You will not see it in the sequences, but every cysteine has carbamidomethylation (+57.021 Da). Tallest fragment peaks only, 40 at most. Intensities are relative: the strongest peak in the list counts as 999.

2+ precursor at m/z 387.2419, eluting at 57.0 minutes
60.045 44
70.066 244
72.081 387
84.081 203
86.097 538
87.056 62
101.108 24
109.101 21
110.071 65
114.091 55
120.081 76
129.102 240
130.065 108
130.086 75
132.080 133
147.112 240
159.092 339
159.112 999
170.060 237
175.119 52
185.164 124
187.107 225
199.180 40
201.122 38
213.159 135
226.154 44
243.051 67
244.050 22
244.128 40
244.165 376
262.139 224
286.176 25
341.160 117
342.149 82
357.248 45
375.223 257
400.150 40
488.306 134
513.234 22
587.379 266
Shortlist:
  SVVILDK: 0.98
PTMs: none
Formula: C35H64N8O11
Calculated monoisotopic mass: 772.4695 Da
Error: -0.3 ppm
Bond coverage: 5 of 6
Protein: Glideosome-associated connector (PBANKA_1137800, A0A509APX7)
Protein's organism: Plasmodium berghei
Identified fragments: {"a2": 159.112, "imm L/I": 86.097, "imm V": 72.081, "y5": 587.379, "y3": 375.223, "y1": 147.112, "y1-H2O": 129.102, "b2": 187.107, "y2": 262.139, "imm K-NH3": 84.081, "int VI": 213.159, "y4": 488.306, "int VI-CO": 185.164, "y1-NH3": 130.086, "a1": 60.045, "y2-H2O": 244.128, "b3": 286.176, "imm K": 101.108}

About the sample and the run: The peptides result from digestion with trypsin. The experiment used Q Exactive Plus as its mass spectrometer.